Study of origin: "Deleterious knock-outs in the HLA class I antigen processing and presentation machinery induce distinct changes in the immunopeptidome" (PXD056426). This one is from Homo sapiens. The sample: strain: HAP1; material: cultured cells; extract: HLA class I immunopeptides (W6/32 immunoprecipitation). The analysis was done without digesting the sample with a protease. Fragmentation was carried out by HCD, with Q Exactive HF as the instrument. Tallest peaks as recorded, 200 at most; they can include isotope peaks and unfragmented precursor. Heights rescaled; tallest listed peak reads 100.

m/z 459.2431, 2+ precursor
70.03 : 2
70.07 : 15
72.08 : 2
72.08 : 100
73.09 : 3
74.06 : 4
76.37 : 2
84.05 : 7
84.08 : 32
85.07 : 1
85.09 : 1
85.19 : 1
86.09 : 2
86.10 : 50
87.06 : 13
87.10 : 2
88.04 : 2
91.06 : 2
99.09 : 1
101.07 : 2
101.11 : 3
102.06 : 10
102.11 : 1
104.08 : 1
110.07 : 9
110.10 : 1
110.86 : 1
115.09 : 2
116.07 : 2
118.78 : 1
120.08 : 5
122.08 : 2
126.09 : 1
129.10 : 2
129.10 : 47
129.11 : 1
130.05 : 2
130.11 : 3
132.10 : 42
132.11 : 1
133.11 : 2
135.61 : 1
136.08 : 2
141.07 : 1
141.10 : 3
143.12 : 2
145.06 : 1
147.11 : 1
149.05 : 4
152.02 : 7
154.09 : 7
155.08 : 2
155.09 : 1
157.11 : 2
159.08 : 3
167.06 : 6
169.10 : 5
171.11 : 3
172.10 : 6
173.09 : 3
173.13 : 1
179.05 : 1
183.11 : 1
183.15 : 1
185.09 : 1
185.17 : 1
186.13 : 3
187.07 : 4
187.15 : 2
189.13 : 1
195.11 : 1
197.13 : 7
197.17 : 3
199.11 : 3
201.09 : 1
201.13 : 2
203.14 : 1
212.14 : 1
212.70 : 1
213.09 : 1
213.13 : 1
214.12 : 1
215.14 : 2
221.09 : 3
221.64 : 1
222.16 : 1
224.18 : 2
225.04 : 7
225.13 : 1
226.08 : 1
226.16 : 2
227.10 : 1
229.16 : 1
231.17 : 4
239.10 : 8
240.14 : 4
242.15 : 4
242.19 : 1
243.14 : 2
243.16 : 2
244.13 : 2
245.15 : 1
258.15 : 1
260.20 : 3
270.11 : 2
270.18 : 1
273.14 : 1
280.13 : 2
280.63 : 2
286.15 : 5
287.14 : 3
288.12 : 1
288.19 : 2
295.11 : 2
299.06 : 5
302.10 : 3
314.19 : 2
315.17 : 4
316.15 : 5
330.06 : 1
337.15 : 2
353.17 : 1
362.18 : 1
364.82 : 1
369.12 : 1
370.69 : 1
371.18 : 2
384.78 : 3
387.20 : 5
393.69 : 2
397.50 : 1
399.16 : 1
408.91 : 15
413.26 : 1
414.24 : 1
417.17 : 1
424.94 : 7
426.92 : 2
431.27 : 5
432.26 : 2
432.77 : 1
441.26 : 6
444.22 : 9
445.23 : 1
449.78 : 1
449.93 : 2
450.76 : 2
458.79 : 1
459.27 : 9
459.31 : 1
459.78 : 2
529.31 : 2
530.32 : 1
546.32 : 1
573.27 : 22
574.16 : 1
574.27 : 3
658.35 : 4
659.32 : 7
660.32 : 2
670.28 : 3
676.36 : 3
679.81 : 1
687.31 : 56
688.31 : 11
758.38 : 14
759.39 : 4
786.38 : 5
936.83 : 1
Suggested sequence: RETGENVL
Certainty: confident, 99%
Next best: none close
Elemental formula: C37H64N12O15
Measured neutral mass: 916.472 Da
Ions assigned:
72.08 → imm(V)
74.06 → imm(T)
84.05 → imm(E-H2O)
86.10 → imm(L/I)
87.06 → imm(N)
87.10 → imm(L/I)+i
102.06 → imm(E)
132.10 → y1
133.11 → y1+i
231.17 → y2
270.11 → ETG-H2O internal
286.15 → b2
287.14 → b5(2+)
288.12 → ETG internal
387.20 → b3
393.69 → b7(2+)
417.17 → ETGE internal
444.22 → b4
445.23 → b4+i
573.27 → b5
574.27 → b5+i
659.32 → a6
660.32 → a6+i
670.28 → b6-NH3
687.31 → b6
688.31 → b6+i
758.38 → a7
759.39 → a7+i
786.38 → b7